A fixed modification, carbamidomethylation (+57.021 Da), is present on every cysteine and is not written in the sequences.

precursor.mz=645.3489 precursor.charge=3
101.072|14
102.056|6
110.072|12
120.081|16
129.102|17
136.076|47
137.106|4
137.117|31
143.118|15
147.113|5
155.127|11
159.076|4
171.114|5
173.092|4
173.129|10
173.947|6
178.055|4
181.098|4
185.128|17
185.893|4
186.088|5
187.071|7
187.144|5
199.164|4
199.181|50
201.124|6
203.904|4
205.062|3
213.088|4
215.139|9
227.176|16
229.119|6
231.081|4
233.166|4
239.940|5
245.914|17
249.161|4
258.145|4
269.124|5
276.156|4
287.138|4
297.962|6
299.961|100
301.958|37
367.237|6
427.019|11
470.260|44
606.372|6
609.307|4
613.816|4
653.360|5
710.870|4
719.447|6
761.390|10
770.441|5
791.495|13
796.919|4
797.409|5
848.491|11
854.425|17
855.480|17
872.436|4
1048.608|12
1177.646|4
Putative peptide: ILDATDQESLELK(+8.01)PTSR(+10.01)
Posterior probability: 0.99
Theoretical neutral mass: 1933.0123 Da
Matched intensity: 31%
Backbone bonds with an ion: 12 of 16
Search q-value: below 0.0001
Protein: Dyslexia-associated protein KIAA0319-like protein (KIAA0319L, Q8IZA0)
Residues: 970-986
Measured neutral mass: 1933.025 Da
Residues the ladder does not order: S9-L10, P14-S16
Assigned peaks:
mz,ion
199.18,a2
470.26,y4
854.43,y15^2+
185.13,y1
227.18,b2
101.07,immonium Q
1048.61,y9
848.49,y7
761.39,y13^2+
102.06,immonium E
606.37,y5
719.45,y6
653.36,y11^2+
796.92,y14^2+
1177.65,y10
710.87,y12^2+

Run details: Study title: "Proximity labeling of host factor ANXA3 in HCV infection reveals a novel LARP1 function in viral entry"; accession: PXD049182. Recorded for this sample: organism: Homo sapiens; hepatitis C virus; strain: Huh7.5; material: cell lysate streptavidin pull-down; extract: biotinylated proteins, streptavidin enrichment, in-gel trypsin digest. Enzyme: trypsin. Instrument: Q Exactive; fragmentation: HCD.